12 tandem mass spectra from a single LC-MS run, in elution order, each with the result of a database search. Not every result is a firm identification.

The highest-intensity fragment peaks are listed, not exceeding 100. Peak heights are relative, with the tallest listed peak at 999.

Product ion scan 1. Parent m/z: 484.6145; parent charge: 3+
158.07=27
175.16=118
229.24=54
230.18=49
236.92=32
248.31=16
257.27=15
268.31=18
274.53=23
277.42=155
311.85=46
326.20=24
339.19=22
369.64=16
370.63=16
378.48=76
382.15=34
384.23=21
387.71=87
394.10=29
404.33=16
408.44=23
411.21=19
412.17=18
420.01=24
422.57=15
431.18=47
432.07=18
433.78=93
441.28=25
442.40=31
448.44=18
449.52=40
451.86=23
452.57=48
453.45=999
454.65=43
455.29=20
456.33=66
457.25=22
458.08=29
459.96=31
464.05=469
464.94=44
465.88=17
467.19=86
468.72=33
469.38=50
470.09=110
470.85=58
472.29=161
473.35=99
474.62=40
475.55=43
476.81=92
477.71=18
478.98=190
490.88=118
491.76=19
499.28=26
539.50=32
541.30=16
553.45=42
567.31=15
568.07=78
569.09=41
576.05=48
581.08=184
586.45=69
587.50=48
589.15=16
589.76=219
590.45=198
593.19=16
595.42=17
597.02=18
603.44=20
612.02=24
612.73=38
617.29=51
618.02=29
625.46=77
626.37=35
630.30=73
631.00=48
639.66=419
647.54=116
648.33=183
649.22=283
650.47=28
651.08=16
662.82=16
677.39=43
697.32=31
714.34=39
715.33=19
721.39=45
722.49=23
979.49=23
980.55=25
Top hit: (+229.16)-SRPPAQNPTVR (prob. 99%)
Protein match: 1-phosphatidylinositol-3-phosphate 5-kinase (PAPYR_8462, A0ABQ8UHQ3)
Fragment annotation:
175.16	y1
433.78	b6(2+)
472.29	y4
478.98	p-H2O(3+)
581.08	b9-H2O(2+)
586.45	y5
589.76	b9(2+)
639.66	b10(2+)
714.34	y6
715.33	y6 isotope
979.49	y9
980.55	b7

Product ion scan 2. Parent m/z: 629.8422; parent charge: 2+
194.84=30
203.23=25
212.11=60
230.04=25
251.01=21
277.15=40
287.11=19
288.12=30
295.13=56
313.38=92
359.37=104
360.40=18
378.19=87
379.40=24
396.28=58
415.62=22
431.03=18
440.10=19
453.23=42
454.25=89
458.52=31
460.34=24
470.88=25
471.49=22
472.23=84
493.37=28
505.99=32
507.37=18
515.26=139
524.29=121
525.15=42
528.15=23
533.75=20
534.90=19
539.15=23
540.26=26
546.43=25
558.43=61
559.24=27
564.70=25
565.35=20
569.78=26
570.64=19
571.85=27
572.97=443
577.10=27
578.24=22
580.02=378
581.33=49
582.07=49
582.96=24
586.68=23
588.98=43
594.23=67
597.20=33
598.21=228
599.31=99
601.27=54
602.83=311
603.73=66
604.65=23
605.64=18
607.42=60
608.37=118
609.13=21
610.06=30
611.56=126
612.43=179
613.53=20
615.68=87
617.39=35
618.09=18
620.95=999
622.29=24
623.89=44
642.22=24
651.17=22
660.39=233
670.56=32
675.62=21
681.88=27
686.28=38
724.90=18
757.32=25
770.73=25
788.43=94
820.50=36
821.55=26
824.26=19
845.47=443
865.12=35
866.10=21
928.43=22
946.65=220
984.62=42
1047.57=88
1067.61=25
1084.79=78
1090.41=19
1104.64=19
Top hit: NPTTGQSTLALR (prob. 99%)
Protein match: tRNAHis guanylyltransferase (PAPYR_2326, A0ABQ8UR26)
Fragment annotation:
212.11	b2
288.12	y2
295.13	b3-H2O
313.38	b3
359.37	y3
360.40	y3 isotope
396.28	b4-H2O
453.23	b5-H2O
454.25	b5-NH3 or y4-H2O
472.23	y4
515.26	y10-H2O(2+)
524.29	y10(2+)
572.97	y11(2+)
581.33	b6-H2O
620.95	p-H2O(2+)
660.39	y6
686.28	b7
788.43	y7
845.47	y8
928.43	y9-H2O
946.65	y9
1047.57	y10
1067.61	b11-NH3

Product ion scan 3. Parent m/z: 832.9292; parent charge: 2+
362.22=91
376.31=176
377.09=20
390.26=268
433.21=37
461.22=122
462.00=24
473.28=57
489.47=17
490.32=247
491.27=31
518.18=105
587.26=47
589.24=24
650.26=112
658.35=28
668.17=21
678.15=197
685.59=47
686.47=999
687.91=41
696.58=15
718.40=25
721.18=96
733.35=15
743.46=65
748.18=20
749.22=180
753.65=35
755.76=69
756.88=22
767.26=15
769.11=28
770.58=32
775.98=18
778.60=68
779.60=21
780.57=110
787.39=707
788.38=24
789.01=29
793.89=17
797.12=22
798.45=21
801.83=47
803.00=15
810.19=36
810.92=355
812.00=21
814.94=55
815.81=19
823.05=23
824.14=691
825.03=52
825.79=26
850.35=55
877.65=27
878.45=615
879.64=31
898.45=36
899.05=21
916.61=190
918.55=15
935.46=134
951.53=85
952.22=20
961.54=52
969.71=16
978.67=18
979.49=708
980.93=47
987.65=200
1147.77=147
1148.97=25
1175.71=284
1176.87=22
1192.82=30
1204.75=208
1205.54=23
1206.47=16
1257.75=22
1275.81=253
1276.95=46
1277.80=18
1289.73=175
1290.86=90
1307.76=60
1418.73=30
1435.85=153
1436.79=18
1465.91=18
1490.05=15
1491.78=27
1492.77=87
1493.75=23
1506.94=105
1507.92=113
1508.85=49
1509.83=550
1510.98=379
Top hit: (+229.16)-C(+57.02)AGC(+57.02)AETPVNK(+229.16) (prob. 99%)
Protein match: Pyruvate:ferredoxin oxidoreductase (PAPYR_12211, A0ABQ8U3W5)
Fragment annotation:
362.22	a1
376.31	y1
390.26	b1
433.21	a2
461.22	b2
473.28	y2-NH3
490.32	y2 or a3
518.18	b3
650.26	a4
678.15	b4
686.47	y4
749.22	b5
770.58	y5-NH3
787.39	y5
788.38	y5 isotope
824.14	p-H2O(2+)
878.45	b6
879.64	b6 isotope
916.61	y6
951.53	a7
961.54	b7-H2O
979.49	b7
987.65	y7
1147.77	y8
1148.97	y8 isotope
1175.71	b9
1176.87	b9 isotope
1204.75	y9
1257.75	y10-H2O
1275.81	y10
1276.95	y10 isotope
1289.73	b10
1290.86	b10 isotope

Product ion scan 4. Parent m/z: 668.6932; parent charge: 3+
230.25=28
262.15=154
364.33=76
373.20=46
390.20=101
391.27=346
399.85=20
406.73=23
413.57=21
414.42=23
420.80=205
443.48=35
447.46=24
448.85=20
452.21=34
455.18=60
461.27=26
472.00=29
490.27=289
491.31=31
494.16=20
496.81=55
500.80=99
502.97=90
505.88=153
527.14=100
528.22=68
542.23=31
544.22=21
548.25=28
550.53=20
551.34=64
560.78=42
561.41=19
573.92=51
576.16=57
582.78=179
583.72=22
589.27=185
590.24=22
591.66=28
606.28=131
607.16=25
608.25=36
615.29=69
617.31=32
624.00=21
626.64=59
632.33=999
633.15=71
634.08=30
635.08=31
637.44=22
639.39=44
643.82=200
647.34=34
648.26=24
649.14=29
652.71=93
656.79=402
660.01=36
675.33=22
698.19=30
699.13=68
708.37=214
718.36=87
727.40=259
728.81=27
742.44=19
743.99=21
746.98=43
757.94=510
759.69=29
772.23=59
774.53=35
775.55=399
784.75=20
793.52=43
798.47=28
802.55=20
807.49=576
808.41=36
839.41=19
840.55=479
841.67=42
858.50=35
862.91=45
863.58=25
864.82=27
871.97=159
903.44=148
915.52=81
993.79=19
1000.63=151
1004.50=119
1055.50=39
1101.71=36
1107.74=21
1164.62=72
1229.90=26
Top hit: (+229.16)-ALIEAIC(+57.02)TQGEVVESR (prob. 99%)
Protein match: Ubiquitinconjugating enzyme subfamily protein (PAPYR_6789, A0ABQ8UK41)
Fragment annotation:
262.15	y2
373.20	y3-H2O
391.27	y3
414.42	b2
420.80	b6(2+)
452.21	y8(2+)
490.27	y4
491.31	y4 isotope
500.80	b7(2+)
502.97	y9(2+)
527.14	b3
582.78	y10(2+)
589.27	y5
590.24	y5 isotope
606.28	b9-H2O(2+)
643.82	b10(2+)
708.37	b11(2+)
718.36	y6
727.40	b5
757.94	b12(2+)
775.55	y7
807.49	b13(2+)
840.55	b6
841.67	b6 isotope
871.97	b14(2+)
903.44	y8
915.52	b15(2+)
1000.63	b7
1004.50	y9
1101.71	b8
1164.62	y10

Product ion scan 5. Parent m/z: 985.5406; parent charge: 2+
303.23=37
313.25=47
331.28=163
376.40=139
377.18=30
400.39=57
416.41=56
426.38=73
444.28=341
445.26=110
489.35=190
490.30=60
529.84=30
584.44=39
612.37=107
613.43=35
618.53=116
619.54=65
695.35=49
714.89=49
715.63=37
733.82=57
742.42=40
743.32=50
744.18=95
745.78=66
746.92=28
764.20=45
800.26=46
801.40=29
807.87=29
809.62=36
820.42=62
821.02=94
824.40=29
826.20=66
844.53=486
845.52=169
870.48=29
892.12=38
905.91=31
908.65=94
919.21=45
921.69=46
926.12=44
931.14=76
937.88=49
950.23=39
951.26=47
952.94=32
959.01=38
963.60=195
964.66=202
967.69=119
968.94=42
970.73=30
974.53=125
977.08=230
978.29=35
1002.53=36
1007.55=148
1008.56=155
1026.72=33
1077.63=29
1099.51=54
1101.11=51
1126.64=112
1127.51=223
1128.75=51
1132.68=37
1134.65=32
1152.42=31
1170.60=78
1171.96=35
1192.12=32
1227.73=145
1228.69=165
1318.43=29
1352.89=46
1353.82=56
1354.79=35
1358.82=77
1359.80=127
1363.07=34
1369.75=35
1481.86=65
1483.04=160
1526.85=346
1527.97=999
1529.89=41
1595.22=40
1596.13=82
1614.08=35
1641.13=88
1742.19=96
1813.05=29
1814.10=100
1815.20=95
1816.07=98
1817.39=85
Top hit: (+229.16)-TLPAMGYYPEQ(+0.98)IK(+229.16) (prob. 98%)
Protein match: Cobalamin synthesis protein P47K (PAPYR_6463, A0ABQ8UME8)
Fragment annotation:
303.23	a1
331.28	b1
376.40	y1
416.41	a2
426.38	b2-H2O
444.28	b2
445.26	b2 isotope
489.35	y2
490.30	y2 isotope
584.44	a4
612.37	b4
613.43	b4 isotope
618.53	y3
844.53	y5
845.52	y5 isotope
963.60	b7
1007.55	y6
1126.64	b8
1170.60	y7
1227.73	y8
1358.82	y9
1481.86	b11
1526.85	y11

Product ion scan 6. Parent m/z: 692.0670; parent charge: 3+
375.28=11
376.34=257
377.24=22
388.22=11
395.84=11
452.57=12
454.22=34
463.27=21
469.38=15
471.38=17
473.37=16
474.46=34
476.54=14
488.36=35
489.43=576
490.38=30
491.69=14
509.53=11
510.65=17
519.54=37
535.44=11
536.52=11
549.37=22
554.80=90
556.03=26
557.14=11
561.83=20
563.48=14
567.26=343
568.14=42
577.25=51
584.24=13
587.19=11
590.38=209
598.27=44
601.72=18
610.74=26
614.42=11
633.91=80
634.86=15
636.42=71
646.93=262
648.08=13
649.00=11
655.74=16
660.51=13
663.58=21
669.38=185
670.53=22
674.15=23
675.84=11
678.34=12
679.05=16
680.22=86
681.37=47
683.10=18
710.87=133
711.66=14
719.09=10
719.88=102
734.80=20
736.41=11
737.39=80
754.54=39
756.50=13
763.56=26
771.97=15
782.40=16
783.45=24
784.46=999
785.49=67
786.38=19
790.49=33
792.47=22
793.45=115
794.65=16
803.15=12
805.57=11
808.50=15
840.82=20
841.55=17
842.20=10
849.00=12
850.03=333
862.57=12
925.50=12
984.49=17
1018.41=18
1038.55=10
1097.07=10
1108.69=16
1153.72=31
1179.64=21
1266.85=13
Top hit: (+229.16)-APAEPTELDLATFLK(+229.16) (prob. 99%)
Protein match: Hyaluronan/mRNA-binding protein domain-containing protein (PAPYR_10430, A0ABQ8U5Z8)
Fragment annotation:
376.34	y1
377.24	y1 isotope
454.22	b7-H2O(2+)
463.27	b7(2+)
489.43	y2
490.38	y2 isotope
577.25	b9(2+)
598.27	b4
633.91	b10(2+)
636.42	y3
669.38	b11(2+)
710.87	b12-H2O(2+)
719.88	b12(2+)
737.39	y4
784.46	b13-H2O(2+)
790.49	y5-H2O
793.45	b13(2+)
850.03	b14(2+)
1153.72	b9

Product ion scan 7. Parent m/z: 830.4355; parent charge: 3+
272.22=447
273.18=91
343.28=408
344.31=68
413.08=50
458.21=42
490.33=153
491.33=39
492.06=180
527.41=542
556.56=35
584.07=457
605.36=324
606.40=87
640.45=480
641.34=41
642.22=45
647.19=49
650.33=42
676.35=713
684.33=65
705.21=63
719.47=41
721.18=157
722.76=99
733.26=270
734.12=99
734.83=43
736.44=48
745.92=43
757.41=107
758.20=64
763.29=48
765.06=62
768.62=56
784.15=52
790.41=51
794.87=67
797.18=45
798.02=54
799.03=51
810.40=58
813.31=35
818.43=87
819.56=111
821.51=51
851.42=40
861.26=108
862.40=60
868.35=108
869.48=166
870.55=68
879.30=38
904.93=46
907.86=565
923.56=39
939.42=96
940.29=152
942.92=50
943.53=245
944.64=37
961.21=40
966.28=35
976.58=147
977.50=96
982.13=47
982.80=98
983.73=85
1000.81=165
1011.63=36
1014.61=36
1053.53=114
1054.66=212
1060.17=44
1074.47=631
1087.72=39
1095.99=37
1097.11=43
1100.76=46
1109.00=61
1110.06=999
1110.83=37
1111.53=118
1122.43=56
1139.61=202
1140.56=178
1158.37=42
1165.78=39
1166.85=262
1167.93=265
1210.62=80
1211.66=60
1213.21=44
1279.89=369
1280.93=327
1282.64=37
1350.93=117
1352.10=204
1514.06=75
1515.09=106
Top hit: (+229.16)-IDPQ(+0.98)GQIALLAYDQGADFAPR (prob. 75%); else (+229.16)-IDPQGQ(+0.98)IALLAYDQGADFAPR (prob. 15%)
Protein match: Uncharacterized protein (PAPYR_6508, A0ABQ8UHC5)
Fragment annotation for the first candidate:
272.22	y2
343.28	y3 or b1
490.33	y4
491.33	y4 isotope
492.06	b7(2+)
527.41	a3
584.07	b9(2+)
605.36	y5
606.40	y5 isotope
640.45	b10(2+)
676.35	y6
684.33	b4
757.41	b12(2+)
869.48	b6
870.55	b6 isotope
907.86	b15(2+)
976.58	y9
977.50	y9 isotope
1000.81	b17(2+)
1053.53	b8
1074.47	y20(2+) or b18(2+)
1110.06	b19(2+)
1139.61	y10
1140.56	y10 isotope
1166.85	b9
1210.62	y11
1211.66	y11 isotope
1279.89	b10
1280.93	b10 isotope
1350.93	b11

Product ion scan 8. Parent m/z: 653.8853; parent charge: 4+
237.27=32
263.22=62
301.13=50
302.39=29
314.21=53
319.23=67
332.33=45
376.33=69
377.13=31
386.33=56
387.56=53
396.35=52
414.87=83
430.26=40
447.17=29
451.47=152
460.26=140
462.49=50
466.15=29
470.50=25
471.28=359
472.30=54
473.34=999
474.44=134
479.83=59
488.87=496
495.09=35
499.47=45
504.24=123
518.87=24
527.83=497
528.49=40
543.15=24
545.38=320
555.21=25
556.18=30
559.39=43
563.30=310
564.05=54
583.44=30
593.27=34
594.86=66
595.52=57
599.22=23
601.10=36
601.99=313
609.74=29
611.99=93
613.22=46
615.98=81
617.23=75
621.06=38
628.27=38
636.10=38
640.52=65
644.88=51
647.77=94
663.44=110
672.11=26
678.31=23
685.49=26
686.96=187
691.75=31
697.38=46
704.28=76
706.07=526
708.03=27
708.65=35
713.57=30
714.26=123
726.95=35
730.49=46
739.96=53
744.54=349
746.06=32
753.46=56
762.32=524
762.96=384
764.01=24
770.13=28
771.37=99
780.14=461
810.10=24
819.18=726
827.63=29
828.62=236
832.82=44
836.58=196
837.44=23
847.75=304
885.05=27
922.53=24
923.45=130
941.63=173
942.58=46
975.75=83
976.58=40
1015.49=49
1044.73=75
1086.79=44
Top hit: (+229.16)-GVINSAGLLADGLLLGQQW(+3.99)PK(+229.16) (prob. 90%)
Protein match: Narbonolide/10-deoxymethynolide synthase PikA1 (PAPYR_8948, A0ABQ8U9J5)
Fragment annotation:
376.33	y1
386.33	b2
414.87	b7(2+)
460.26	y5(2+)
473.34	y2
474.44	y2 isotope
488.87	y6(2+)
499.47	b3
545.38	y7(2+)
563.30	b10(2+)
601.99	y8(2+)
611.99	b11-H2O(2+)
663.44	y3
686.96	y10(2+)
706.07	b13(2+)
744.54	y11(2+)
762.32	b14(2+)
771.37	b6
780.14	y12(2+)
819.18	b15(2+)
828.62	b7
836.58	y13(2+)
847.75	b16(2+)
923.45	b8-H2O
941.63	b8
942.58	b8 isotope
975.75	b18(2+)

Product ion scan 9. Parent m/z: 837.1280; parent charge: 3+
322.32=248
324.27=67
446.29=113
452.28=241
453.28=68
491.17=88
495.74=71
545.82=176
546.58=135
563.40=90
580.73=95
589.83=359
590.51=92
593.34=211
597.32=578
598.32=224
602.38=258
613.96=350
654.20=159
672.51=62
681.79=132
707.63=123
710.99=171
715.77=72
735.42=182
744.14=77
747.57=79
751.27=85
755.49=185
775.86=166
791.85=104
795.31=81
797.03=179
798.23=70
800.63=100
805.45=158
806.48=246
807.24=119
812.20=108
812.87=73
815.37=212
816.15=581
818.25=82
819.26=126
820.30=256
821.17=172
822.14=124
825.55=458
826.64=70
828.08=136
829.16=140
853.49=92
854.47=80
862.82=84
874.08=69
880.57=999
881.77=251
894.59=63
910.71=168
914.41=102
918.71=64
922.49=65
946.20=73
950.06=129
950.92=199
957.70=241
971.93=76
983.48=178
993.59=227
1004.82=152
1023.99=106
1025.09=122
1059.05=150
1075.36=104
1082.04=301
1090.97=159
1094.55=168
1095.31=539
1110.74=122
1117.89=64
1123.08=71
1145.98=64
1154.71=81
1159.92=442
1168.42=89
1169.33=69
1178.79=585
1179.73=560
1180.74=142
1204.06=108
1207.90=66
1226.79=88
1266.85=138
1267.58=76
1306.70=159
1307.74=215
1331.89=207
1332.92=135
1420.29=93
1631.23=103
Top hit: (+229.16)-AAPQPGQ(+0.98)PILQPFELEQLFR (prob. 75%); else (+229.16)-AAPQ(+0.98)PGQPILQPFELEQLFR (prob. 20%)
Protein match: Uncharacterized protein (PAPYR_10154, A0ABQ8U6N1)
Fragment annotation for the first candidate:
322.32	y2
563.40	y4
589.83	y9(2+)
597.32	b4
598.32	b4 isotope
602.38	b10(2+)
654.20	y10(2+)
805.45	y6
880.57	b7
881.77	b7 isotope
1168.42	b19(2+)
1178.79	y9
1306.70	y10
1331.89	b11
1332.92	b11 isotope

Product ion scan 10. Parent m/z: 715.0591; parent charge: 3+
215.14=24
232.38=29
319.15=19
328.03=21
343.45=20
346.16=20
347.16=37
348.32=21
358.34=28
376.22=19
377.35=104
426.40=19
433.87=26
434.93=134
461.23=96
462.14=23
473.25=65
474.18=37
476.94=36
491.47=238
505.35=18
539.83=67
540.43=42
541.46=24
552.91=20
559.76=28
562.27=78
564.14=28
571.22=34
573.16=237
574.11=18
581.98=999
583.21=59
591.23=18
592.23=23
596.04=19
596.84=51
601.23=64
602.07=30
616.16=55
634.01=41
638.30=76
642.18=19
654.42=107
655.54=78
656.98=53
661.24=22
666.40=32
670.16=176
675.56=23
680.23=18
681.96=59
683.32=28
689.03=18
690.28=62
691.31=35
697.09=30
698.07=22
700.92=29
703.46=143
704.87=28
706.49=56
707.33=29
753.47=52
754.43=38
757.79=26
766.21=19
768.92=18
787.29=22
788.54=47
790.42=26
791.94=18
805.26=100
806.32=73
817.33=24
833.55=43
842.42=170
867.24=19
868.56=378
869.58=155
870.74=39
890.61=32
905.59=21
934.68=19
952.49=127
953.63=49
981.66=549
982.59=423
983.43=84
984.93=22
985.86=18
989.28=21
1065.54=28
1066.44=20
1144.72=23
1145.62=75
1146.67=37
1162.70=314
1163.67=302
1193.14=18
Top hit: (+229.16)-LPTLVDIPLFDQTNN(+0.98)GR (prob. 70%); else (+229.16)-LPTLVDIPLFDQTN(+0.98)NGR (prob. 20%)
Protein match: Serine/threonine-protein phosphatase (PAPYR_3563, A0ABQ8US54)
Fragment annotation for the first candidate:
215.14	y2-NH3
347.16	y3
377.35	b5(2+)
434.93	b6(2+)
461.23	y4
462.14	y4 isotope
491.47	b7(2+)
539.83	b8(2+)
562.27	y5
581.98	y10(2+)
638.30	y11(2+)
654.42	b4
670.16	b10(2+)
690.28	y6
691.31	y6 isotope
753.47	b5
805.26	y7
842.42	b13(2+)
868.56	b6
869.58	b6 isotope
952.49	y8
981.66	b7
982.59	b7 isotope
1065.54	y9
1066.44	y9 isotope
1162.70	y10

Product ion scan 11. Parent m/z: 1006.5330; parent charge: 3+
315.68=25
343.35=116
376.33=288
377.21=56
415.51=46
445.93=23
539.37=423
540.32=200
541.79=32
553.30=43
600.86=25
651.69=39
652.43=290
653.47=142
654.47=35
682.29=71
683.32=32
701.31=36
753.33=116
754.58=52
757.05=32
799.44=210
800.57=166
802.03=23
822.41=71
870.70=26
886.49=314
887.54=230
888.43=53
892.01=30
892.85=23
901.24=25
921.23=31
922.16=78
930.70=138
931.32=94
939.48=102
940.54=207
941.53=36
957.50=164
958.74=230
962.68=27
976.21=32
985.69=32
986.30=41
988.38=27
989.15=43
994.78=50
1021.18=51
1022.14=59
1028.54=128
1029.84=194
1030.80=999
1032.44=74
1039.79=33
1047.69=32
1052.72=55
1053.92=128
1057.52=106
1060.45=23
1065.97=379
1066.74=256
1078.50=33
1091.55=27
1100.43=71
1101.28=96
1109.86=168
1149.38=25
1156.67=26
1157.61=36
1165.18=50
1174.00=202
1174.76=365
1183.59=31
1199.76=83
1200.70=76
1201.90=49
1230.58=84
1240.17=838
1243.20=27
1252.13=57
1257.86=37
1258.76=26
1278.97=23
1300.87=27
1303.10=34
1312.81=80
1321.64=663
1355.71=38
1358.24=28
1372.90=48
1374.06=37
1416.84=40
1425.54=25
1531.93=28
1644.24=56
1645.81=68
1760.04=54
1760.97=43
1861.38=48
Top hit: (+229.16)-LPLEAWLM(+15.99)TDDLDTQAASFLYK(+229.16) selected as M+2 (prob. 80%); else (+229.16)-LPLEAWLM(+15.99)TDDLDTQ(+0.98)AASFLYK(+229.16) selected as M+1 (prob. 15%)
Protein match: RING-type domain-containing protein (PAPYR_6404, A0ABQ8UFE7)
Fragment annotation for the first candidate:
343.35	b1
376.33	y1
377.21	y1 isotope
539.37	y2
540.32	y2 isotope
553.30	b3
652.43	y3
653.47	y3 isotope
753.33	b5
799.44	y4
822.41	b12(2+)
886.49	y5
887.54	y5 isotope
930.70	b14(2+)
939.48	b6
940.54	y6-NH3
941.53	y6-NH3 isotope
957.50	y6
1028.54	y7
1029.84	b16(2+) or y16-H2O(2+)
1052.72	b7
1065.97	b17(2+)
1156.67	y8
1174.00	b19-H2O(2+) or b19-NH3(2+)
1199.76	b8
1200.70	b8 isotope
1230.58	b20-H2O(2+) or b20-NH3(2+)
1355.71	y10-NH3

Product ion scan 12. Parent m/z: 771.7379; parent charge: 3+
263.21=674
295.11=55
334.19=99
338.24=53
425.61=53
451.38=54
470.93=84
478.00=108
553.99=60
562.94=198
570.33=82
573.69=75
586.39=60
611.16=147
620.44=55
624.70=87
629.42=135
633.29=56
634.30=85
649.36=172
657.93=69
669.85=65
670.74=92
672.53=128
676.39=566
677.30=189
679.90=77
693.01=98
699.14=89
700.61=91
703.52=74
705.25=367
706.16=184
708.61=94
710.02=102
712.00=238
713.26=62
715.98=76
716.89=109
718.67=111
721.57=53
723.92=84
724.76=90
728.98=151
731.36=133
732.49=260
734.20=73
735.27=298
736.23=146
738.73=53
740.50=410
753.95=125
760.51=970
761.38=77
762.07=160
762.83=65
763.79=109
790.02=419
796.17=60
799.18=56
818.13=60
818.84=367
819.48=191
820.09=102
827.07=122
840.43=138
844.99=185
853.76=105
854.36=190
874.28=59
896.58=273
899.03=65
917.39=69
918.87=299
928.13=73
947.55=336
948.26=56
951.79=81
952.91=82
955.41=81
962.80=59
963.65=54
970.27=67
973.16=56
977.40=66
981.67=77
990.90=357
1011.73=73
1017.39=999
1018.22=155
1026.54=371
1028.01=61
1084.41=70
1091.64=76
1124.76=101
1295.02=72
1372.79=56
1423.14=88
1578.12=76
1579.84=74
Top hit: (+229.16)-AAEYAYLLNLAGVGAEGSAPF (prob. 90%)
Protein match: Peptidase M28 domain-containing protein (PAPYR_2383, A0ABQ8US22)
Fragment annotation:
263.21	y2
334.19	y3
478.00	y5
562.94	b8(2+)
676.39	b10(2+)
712.00	b11(2+)
731.36	b12-H2O(2+)
735.27	y8 or b5
740.50	b12(2+)
790.02	b13(2+)
818.84	b14(2+)
844.99	b15-H2O(2+)
854.36	b15(2+)
918.87	b16(2+)
990.90	b18(2+)
1124.76	b8

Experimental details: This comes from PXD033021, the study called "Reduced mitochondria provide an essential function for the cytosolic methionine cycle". The sample is from Paratrimastix pyriformis. Recorded for this sample: material: cells; tmt channels: differential centrifugation subcellular fractions (LOPIT). Protein cleavage by trypsin. Fragmentation: CID; instrument: Orbitrap Fusion. Fragment m/z values are accurate only to about 0.5.